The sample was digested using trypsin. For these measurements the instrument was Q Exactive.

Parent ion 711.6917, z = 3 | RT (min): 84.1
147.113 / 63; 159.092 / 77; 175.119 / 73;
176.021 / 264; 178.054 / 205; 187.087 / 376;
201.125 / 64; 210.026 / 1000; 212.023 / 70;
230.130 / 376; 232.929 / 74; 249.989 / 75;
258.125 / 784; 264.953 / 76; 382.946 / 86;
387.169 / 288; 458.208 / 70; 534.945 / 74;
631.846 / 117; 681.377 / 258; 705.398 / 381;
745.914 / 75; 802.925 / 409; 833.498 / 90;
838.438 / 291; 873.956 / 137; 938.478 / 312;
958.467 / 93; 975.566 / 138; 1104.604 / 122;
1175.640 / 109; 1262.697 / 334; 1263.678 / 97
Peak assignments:
147.113,y1 +K
705.398,y7
833.498,y8 +K
975.566,y10 +AA
1104.604,y11 +E
1175.640,y12 +A
1262.697,y13 +S
631.846,y13 2+
681.377,y14 2+ +V
802.925,y17 2+ +GGE
838.438,y18 2+ +A
873.956,y19 2+ +A
938.478,y20 2+ +E
258.125,b2 +AW
387.169,b3 +E
458.208,b4 +A
230.130,a2
159.092,imm(W)
Peptide call: AWEAAGGEVSAEAAKPAAATFK - 99%
Modified residues: none
Elemental formula: C95H145N25O31
Matched intensity: 62%
Cleavages seen: 12 of 21
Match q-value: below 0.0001
Precursor neutral mass: 2132.053 Da
Order not fixed by the main ion series: A1-W2, G6-E8, P16-F21